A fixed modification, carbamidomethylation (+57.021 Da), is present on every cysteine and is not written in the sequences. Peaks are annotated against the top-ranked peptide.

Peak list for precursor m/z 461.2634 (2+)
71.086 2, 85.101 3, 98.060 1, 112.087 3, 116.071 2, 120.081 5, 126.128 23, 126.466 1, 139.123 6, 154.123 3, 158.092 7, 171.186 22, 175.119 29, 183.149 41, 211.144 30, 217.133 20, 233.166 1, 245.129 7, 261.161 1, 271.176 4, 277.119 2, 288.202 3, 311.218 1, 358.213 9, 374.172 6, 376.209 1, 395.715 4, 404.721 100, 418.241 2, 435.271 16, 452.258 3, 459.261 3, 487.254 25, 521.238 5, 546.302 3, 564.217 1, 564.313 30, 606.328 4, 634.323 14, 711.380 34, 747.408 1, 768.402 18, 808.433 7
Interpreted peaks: 175.119 [y1 +R]; 288.202 [y2 +L]; 435.271 [y3 +F]; 564.313 [y4 +E]; 711.380 [y5 +F]; 808.433 [y6 +P]; 404.721 [y6^2]; 211.144 [b2 +IP]; 358.213 [b3 +F]; 487.254 [b4 +E]; 634.323 [b5 +F]; 747.408 [b6 +L]; 158.092 [y1-NH3]; 271.176 [y2-NH3]; 418.241 [y3-NH3]; 546.302 [y4-H2O]; 395.715 [y6-H2O^2]; 183.149 [a2]; 459.261 [a4]; 606.328 [a5]; 452.258 [precursor-H2O^2]; 217.133 [int PF-CO]; 233.166 [int FL-CO]; 245.129 [int PF]; 261.161 [int FL]; 277.119 [int FE]; 374.172 [int PFE]; 521.238 [int PFEF]; 112.087 [immonium R-NH3]; 120.081 [immonium F]
First choice: IPFEFLR
Confidence: toss-up, 55%
Could also be: IPEFFLR (long shot, 15%)

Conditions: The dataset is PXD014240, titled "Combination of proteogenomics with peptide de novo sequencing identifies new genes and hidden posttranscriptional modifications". Sample organism: Sordaria macrospora. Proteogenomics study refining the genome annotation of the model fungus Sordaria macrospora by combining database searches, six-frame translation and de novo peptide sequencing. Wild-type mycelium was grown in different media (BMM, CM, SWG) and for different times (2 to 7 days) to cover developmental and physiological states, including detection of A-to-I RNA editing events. Conditions of this sample: strain: R19027 (wild type); genotype: wild type; genome: PRJNA391581; material: mycelium; time: 7 days; medium: BMM liquid medium; method: trypsin digestion, pH 8. The digest was prepared with trypsin.